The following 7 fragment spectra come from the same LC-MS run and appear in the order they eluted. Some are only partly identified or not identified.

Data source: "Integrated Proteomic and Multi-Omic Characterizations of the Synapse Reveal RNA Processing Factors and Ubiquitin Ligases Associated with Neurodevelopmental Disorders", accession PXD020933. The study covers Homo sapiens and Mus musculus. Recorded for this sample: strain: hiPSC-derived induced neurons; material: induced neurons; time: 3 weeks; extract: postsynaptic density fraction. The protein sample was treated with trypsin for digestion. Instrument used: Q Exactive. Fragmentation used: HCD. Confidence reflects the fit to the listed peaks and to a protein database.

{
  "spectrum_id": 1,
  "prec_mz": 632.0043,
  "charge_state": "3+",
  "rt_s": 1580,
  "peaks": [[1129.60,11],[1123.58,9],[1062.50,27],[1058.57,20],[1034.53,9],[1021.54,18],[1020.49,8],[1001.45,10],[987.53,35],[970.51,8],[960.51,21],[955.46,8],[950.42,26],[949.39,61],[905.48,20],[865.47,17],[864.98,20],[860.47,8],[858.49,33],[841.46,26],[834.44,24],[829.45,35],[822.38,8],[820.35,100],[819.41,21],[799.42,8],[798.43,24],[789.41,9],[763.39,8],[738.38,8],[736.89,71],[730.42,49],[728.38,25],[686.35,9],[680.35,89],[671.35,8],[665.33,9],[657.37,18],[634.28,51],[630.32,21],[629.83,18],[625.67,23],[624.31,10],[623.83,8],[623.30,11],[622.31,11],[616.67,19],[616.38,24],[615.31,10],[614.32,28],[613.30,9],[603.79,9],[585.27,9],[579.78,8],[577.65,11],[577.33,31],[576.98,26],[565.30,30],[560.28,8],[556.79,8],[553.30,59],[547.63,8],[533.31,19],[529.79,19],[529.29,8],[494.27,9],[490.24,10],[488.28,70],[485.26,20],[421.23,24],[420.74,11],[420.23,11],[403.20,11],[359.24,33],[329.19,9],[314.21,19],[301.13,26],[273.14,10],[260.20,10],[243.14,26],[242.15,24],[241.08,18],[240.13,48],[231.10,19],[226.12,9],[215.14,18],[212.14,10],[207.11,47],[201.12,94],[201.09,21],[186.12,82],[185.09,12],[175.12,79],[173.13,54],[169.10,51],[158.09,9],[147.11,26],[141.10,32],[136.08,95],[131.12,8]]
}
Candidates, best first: not identified

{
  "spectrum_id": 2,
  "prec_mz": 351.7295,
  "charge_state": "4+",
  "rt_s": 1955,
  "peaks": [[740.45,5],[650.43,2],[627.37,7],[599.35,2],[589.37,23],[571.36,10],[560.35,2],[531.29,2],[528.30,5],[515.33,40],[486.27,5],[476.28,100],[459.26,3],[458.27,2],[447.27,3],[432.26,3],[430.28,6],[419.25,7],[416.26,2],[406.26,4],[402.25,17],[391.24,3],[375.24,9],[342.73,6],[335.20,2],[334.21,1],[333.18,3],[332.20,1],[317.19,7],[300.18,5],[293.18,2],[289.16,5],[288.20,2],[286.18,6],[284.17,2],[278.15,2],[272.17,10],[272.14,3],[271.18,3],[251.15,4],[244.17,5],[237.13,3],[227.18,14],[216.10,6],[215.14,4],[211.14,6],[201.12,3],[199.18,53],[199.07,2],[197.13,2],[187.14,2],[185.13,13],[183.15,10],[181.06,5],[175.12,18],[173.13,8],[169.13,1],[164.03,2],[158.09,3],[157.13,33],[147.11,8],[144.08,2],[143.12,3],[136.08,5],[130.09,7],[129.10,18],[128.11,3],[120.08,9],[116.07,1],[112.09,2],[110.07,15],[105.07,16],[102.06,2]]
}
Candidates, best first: {"GKVRLPALHIAAR via the M+2 peak": 0.40}
Peaks accounted for: 175.12 -> y1, 110.07 -> Imm-H, 317.19 -> y3, 430.28 -> y4, 406.26 -> y11^3, 158.09 -> y1-NH3, 112.09 -> Imm-R-NH3, 332.20 -> y6-NH3^2

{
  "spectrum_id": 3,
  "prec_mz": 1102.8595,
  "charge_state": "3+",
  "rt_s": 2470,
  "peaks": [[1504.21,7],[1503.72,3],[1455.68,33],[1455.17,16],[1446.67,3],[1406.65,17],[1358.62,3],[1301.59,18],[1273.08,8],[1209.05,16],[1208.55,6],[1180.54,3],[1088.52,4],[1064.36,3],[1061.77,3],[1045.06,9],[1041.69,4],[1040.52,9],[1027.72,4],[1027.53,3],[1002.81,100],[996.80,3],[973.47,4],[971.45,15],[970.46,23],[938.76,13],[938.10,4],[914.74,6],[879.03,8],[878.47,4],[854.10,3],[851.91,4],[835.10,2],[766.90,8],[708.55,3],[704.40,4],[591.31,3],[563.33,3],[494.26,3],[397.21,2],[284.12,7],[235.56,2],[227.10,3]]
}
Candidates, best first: {"LGEPPPLGEGGGGGGEGGGAGGGSGEREGGAPQPPPPR via the M+1 peak": 0.60}
Peaks accounted for: 1455.68 -> y34^2 13C, 1301.59 -> y31^2, 1406.65 -> y33^2, 1209.05 -> y29^2 13C, 1455.17 -> y34^2, 1273.08 -> y30^2, 284.12 -> internal GEP, 1208.55 -> y29^2, 851.91 -> y18^2, 704.40 -> b7, 563.33 -> y5, 1503.72 -> y35^2, 591.31 -> b6, 494.26 -> b5, 1446.67 -> y34-NH3^2, 397.21 -> b4

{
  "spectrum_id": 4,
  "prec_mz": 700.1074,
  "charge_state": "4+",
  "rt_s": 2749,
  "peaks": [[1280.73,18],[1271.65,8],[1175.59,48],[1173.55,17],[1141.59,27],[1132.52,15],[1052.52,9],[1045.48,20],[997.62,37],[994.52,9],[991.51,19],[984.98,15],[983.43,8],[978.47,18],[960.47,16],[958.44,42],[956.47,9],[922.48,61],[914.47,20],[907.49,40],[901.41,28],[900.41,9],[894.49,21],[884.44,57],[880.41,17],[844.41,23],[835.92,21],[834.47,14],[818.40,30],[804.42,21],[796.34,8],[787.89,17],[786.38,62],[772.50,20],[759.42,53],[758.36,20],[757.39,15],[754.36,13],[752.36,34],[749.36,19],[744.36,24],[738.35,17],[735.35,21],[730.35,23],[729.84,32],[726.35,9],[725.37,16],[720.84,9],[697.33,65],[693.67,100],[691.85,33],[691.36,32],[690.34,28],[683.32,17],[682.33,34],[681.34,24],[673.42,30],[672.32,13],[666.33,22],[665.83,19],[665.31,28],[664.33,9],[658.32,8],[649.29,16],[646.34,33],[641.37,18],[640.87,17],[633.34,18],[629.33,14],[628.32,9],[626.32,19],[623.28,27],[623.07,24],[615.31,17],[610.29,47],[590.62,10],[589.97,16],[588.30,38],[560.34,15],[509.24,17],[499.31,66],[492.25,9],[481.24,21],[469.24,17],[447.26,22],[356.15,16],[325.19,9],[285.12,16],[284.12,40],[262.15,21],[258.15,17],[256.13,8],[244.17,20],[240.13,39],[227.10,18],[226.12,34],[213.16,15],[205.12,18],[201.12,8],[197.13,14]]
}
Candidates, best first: {"EKIEGC[Carbamidomethyl]HIC[Carbamidomethyl]TSVTPGEPQVLLGKDK via the M+2 peak": 0.90}
Peaks accounted for: 499.31 -> y9^2, 240.13 -> b2-H2O, 997.62 -> y9, 673.42 -> y6, 447.26 -> y4, 772.50 -> y7, 758.36 -> b13^2, 749.36 -> b13-H2O^2, 1280.73 -> y12, 641.37 -> y12^2 13C, 640.87 -> y12^2, 258.15 -> b2, 649.29 -> b11-H2O^2, 560.34 -> y5

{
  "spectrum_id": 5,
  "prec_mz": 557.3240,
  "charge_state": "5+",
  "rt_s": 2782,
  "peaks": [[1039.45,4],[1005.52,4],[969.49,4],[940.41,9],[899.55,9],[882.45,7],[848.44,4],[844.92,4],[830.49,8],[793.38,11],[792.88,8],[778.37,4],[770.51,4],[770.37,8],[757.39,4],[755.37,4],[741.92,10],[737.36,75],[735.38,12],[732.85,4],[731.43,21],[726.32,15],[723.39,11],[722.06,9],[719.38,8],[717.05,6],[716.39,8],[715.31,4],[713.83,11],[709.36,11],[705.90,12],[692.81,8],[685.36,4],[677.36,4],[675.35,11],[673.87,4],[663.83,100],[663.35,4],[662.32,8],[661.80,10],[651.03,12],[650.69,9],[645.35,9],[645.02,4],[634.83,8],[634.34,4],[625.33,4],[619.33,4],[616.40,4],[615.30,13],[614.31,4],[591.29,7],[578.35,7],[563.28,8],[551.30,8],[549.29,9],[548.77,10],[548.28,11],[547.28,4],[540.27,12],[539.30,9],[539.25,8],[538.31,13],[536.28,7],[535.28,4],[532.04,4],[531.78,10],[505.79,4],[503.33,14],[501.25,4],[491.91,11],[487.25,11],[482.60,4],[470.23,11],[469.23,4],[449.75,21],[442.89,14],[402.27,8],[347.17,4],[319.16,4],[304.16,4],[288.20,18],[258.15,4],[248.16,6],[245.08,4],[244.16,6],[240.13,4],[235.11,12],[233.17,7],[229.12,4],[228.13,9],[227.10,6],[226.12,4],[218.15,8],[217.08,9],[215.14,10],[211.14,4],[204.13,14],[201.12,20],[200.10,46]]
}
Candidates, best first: {"KPEDKKEVFRPLKPAGEVDLTALAK via the M+3 peak": 0.85}
Peaks accounted for: 731.43 -> y7, 201.12 -> y2-NH3, 503.33 -> y5, 651.03 -> b17^3 13C, 470.23 -> b4, 650.69 -> b17^3, 722.06 -> b19^3, 402.27 -> y4, 551.30 -> b9^2, 218.15 -> y2, 830.49 -> y8, 227.10 -> b4-NH3^2, 616.40 -> y6

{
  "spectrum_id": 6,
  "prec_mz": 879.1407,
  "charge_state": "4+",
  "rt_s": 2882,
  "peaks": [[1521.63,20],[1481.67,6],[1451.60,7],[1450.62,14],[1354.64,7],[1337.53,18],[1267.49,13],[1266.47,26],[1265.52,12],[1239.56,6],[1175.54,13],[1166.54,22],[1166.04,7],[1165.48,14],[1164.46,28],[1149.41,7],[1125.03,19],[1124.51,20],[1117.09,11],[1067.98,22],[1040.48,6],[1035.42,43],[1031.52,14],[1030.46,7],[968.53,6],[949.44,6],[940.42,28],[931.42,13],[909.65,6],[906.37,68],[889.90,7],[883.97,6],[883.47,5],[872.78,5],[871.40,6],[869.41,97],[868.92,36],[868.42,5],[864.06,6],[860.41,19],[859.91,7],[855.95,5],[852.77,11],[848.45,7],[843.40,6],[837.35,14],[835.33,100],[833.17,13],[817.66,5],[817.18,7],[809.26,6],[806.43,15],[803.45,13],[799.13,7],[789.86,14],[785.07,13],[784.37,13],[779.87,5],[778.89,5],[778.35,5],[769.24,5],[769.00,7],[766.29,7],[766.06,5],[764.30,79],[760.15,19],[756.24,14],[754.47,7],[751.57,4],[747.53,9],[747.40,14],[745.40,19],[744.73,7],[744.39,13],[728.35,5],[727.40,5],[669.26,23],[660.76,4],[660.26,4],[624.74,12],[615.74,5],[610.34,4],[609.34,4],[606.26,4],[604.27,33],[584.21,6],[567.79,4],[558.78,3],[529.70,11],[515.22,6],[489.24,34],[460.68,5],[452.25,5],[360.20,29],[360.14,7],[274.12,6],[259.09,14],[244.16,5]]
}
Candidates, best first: {"RQDDC[Carbamidomethyl]TGSC[Carbamidomethyl]SVALAKETPTGLTEEAAC[Carbamidomethyl]DEGQR via the M+1 peak": 0.99}
Peaks accounted for: 835.33 -> y7, 764.30 -> y6, 906.37 -> y8, 1035.42 -> y9, 489.24 -> y4, 604.27 -> y5, 360.20 -> y3, 940.42 -> b17^2, 1164.46 -> y10, 1266.47 -> b11, 669.26 -> b12^2, 1067.98 -> b20^2, 1166.54 -> b22-NH3^2, 1124.51 -> b21^2, 1521.63 -> b14, 1337.53 -> b12, 259.09 -> internal EE, 1450.62 -> b13, 931.42 -> b17-H2O^2, 1265.52 -> y11, 624.74 -> b11-H2O^2, 1149.41 -> b10-H2O, 889.90 -> b16^2, 1166.04 -> b22-H2O^2, 1030.46 -> b19-H2O^2, 360.14 -> internal TEE, 1239.56 -> b23^2, 515.22 -> b4, 584.21 -> b10^2, 460.68 -> b8^2, 660.76 -> b12-NH3^2, 660.26 -> b12-H2O^2

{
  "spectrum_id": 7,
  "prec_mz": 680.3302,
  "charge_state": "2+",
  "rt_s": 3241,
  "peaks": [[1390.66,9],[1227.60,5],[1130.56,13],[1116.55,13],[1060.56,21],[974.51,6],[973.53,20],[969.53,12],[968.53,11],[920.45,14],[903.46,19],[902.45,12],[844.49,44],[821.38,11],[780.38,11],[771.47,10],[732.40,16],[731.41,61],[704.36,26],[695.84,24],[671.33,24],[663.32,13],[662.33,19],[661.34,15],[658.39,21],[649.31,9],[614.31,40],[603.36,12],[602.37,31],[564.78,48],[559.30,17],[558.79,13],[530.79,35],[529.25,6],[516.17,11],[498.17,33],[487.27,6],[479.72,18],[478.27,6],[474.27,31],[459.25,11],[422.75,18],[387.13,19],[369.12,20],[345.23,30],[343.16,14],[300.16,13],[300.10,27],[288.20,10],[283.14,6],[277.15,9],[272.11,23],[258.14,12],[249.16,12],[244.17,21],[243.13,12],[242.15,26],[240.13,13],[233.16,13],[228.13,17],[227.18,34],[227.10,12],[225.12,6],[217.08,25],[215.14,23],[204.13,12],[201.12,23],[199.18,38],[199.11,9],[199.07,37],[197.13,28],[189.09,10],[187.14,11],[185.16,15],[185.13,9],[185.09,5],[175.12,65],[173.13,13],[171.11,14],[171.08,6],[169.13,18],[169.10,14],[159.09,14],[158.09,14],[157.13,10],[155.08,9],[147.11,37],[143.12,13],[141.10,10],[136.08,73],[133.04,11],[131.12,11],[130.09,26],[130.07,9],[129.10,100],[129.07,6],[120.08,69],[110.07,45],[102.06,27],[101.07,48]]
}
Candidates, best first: {"C[Pyro-carbamidomethyl]GVSELEKEGLR": 0.70}
Peaks accounted for: 175.12 -> y1, 731.41 -> y6, 844.49 -> y7, 530.79 -> y9^2, 498.17 -> b5-H2O, 602.37 -> y5, 474.27 -> y4, 345.23 -> y3, 300.10 -> b3, 102.06 -> Imm-E, 671.33 -> p-H2O^2, 272.11 -> a3, 1060.56 -> y9, 369.12 -> b4-H2O, 973.53 -> y8, 387.13 -> b4, 422.75 -> y7^2, 158.09 -> y1-NH3, 300.16 -> internal EGL, 516.17 -> b5, 288.20 -> y2, 478.27 -> y8-H2O^2, 487.27 -> y8^2